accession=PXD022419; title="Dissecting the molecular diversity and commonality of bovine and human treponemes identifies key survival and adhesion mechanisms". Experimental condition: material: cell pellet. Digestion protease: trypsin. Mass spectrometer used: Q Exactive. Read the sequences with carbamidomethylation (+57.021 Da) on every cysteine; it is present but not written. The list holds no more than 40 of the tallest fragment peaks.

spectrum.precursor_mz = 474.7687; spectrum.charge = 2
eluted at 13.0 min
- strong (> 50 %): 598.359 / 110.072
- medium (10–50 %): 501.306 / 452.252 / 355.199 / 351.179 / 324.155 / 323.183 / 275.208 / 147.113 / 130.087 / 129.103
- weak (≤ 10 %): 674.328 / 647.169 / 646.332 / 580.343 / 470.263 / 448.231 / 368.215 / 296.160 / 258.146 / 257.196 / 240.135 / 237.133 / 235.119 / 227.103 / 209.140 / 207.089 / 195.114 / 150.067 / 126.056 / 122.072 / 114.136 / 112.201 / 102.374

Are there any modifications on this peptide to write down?
No, none to report.

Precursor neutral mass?
947.523 Da, from (m/z − 1.00728) × 2.

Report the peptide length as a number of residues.
Number of residues: 9.

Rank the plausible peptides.
1. GGVHPPEKK - firm

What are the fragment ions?
y1 = 147.113, y2 = 275.208, y4 = 501.306, y5 = 598.359, y6^2 = 368.215, b4 = 351.179, b5 = 448.231, b7 = 674.328, y1-H2O = 129.103, y1-NH3 = 130.087, y2-H2O = 257.196, y5-H2O = 580.343, a4 = 323.183, a7 = 646.332, int PP = 195.114, int VH-CO = 209.140, int PE = 227.103, int HP = 235.119, int VH = 237.133, int EK-H2O = 240.135, int EK = 258.146, int PPE = 324.155, int PEK = 355.199, int PPEK = 452.252, H immonium = 110.072